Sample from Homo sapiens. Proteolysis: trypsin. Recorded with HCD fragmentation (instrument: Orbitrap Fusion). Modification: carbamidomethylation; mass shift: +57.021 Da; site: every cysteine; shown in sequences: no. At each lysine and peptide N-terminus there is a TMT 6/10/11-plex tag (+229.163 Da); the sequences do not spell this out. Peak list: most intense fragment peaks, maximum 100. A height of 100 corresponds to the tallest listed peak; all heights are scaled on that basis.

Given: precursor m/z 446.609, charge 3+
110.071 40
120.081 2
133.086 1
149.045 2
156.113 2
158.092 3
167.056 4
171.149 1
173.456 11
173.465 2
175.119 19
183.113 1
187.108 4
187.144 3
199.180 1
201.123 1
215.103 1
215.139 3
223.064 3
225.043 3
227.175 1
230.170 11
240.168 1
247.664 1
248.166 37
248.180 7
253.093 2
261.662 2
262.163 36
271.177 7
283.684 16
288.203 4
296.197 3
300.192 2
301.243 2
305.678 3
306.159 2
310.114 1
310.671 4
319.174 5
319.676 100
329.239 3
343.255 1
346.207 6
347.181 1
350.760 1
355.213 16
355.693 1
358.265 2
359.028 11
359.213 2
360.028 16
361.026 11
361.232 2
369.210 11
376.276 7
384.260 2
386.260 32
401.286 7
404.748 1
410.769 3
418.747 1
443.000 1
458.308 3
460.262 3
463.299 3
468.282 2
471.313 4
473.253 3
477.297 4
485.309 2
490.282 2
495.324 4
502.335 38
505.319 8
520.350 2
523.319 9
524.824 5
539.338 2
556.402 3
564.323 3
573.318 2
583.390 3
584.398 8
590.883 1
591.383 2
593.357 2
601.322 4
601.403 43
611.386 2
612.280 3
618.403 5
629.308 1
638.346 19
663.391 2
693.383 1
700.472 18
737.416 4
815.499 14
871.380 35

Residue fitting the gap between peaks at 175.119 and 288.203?
The interval measures 113.084 and matches leucine or isoleucine (L/I), residue mass 113.084.

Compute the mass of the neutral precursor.
Multiplying (m/z − 1.00728) by 3 gives a neutral mass of 1336.805 Da.

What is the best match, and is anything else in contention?
VGHDVVTLLR (confident)

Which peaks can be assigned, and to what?
- y1, 175.119
- y2, 288.203
- y3, 401.286
- y4, 502.335
- y5, 601.403
- y6, 700.472
- y7, 815.499
- b1, 329.239
- b2, 386.260
- b3, 523.319
- b3++, 262.163
- b4, 638.346
- b4++, 319.676
- b5, 737.416
- b5++, 369.210
- b6++, 418.747
- y1-NH3, 158.092
- y2-NH3, 271.177
- y3-NH3, 384.260
- y4-NH3, 485.309
- y5-H2O, 583.390
- b4-H2O++, 310.671
- b7-H2O++, 460.262
- a1, 301.243
- a2, 358.265
- a3, 495.324
- internal VT-H2O, 183.113
- internal DV-CO, 187.108
- internal TL-CO, 187.144
- internal LL-CO, 199.180
- internal VT, 201.123
- internal DV, 215.103
- internal TL, 215.139
- internal LL, 227.175
- internal HD, 253.093
- internal VVT, 300.192
- internal GHD, 310.114
- imm(H), 110.071
- intact tag, 230.170

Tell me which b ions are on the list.
b1, b2, b3, b4, b5 and b6.

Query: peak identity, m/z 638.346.
The peak at m/z 638.346 comes from b4, that is, the first 4 residues (VGHD), charge 1+.